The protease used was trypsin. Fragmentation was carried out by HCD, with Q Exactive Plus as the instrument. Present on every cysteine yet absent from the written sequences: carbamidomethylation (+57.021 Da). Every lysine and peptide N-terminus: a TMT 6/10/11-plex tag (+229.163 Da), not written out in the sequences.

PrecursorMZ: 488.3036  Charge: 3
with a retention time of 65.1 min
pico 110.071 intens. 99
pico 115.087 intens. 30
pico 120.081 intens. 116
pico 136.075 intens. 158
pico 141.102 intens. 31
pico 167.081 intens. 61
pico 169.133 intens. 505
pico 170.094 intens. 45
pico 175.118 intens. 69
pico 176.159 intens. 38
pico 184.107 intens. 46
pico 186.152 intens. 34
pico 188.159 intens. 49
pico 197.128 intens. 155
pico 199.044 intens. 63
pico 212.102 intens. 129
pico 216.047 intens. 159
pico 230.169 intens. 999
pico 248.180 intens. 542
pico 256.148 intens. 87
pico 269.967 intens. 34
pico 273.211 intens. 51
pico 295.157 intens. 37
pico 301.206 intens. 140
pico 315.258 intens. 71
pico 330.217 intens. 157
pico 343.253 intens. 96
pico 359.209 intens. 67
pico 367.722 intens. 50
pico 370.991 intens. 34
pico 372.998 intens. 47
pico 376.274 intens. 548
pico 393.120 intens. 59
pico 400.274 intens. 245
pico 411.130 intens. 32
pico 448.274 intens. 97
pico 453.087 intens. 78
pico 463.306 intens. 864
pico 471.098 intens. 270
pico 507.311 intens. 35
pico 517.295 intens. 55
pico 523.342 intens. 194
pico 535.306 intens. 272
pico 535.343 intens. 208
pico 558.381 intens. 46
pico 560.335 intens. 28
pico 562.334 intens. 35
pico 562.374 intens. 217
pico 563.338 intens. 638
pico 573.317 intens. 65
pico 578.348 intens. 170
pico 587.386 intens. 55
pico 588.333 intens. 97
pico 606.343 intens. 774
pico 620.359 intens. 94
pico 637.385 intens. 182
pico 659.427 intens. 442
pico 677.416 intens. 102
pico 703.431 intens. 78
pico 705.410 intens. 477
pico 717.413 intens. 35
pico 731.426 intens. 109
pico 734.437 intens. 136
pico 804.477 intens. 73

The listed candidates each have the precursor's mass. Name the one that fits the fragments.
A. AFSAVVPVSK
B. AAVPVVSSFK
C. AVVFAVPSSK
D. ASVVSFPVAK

Best fit: A
Matched b and y fragment ions: 11 for A, 4 for B, 4 for C and 2 for D.

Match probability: 99%
Peak assignments: 376.274 = y1, 463.306 = y2, 562.374 = y3, 659.427 = y4, 330.217 = y4^2, 301.206 = b1, 448.274 = b2, 535.306 = b3, 606.343 = b4, 705.410 = b5, 804.477 = b6, 517.295 = b3-H2O, 588.333 = b4-H2O, 273.211 = a1, 507.311 = a3, 578.348 = a4, 677.416 = a5, 169.133 = internal-VP-CO, 197.128 = internal-VP, 120.081 = immonium F, 230.169 = whole tag